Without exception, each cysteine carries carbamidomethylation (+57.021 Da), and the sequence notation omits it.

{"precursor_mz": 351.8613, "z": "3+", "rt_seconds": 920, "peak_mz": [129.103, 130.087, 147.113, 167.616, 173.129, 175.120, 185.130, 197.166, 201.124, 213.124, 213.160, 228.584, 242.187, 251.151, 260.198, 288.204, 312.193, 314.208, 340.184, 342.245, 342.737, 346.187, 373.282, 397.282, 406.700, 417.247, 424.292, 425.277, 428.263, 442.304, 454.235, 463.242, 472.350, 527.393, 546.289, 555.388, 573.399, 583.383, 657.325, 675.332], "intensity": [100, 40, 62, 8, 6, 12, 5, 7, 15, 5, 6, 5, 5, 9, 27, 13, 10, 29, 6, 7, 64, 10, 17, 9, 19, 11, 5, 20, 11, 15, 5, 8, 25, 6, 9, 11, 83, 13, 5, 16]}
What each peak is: 175.120 y1 | 242.187 b2 | 288.204 y2 | 346.187 prec-NH3^3 | 406.700 y6^2 | 417.247 y3 | 454.235 y7-H2O^2 | 463.242 y7^2 | 546.289 y4 | 657.325 y5-H2O | 675.332 y5
Interpretation: KLHEEELR, probability 0.99
PTMs: none
Chemical formula: C45H76N14O15
Explained intensity: 15%
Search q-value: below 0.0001
Protein match: Peripherin (PRPH, P41219)
Organism: Homo sapiens
Precursor neutral mass: 1052.562 Da
Stretches of unproven order: none

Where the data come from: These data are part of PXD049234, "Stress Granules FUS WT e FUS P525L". Organism of origin: Homo sapiens. Peptides were generated by digestion with trypsin. The fragmentation method was HCD, and the measurements were made on Orbitrap Exploris 480.